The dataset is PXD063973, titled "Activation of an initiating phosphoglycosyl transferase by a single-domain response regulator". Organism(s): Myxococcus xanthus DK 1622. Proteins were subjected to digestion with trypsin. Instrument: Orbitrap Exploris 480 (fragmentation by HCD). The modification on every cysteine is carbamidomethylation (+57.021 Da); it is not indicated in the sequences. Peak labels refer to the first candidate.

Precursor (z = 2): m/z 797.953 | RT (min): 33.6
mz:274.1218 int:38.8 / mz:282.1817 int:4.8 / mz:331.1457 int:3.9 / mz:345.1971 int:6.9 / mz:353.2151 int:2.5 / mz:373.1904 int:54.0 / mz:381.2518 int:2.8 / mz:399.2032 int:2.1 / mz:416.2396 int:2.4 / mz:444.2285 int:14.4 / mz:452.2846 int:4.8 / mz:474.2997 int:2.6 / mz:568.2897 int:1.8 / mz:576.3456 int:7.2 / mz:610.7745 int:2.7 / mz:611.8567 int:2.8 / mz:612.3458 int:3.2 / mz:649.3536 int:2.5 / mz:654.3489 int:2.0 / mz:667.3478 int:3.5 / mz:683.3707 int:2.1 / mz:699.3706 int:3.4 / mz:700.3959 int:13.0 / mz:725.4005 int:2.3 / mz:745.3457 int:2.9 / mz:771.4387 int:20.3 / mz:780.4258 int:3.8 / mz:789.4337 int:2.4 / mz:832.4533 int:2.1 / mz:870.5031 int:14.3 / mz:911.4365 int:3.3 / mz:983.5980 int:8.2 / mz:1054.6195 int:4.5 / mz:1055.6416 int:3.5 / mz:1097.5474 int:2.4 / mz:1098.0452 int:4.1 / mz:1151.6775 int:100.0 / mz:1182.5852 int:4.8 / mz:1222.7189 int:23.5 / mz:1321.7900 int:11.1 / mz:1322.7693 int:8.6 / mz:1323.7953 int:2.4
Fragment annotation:
m/z 274.1218: b2
m/z 282.1817: internal-PAL
m/z 345.1971: a3
m/z 353.2151: internal-APAL
m/z 373.1904: b3
m/z 381.2518: internal-LVAP
m/z 444.2285: b4
m/z 452.2846: internal-PALVA
m/z 474.2997: y4
m/z 576.3456: y11^2+
m/z 611.8567: y12^2+
m/z 683.3707: y6-NH3
m/z 700.3959: y6
m/z 725.4005: b7
m/z 771.4387: y7
m/z 789.4337: precursor-NH3^2+
m/z 870.5031: y8
m/z 983.5980: y9
m/z 1054.6195: y10
m/z 1151.6775: y11
m/z 1222.7189: y12
m/z 1321.7900: y13
Best hit: CLVAPALVAPEVLSR (firm, 99%)
Modifications: only the fixed ones; Share of listed intensity explained: 84%; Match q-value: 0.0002; Source protein: Serine aminopeptidase S33 domain-containing protein (MXAN_3284, Q1D790); Organism: Myxococcus xanthus; Neutral mass: 1593.891 Da; Peptide ends: one end was not made by the enzyme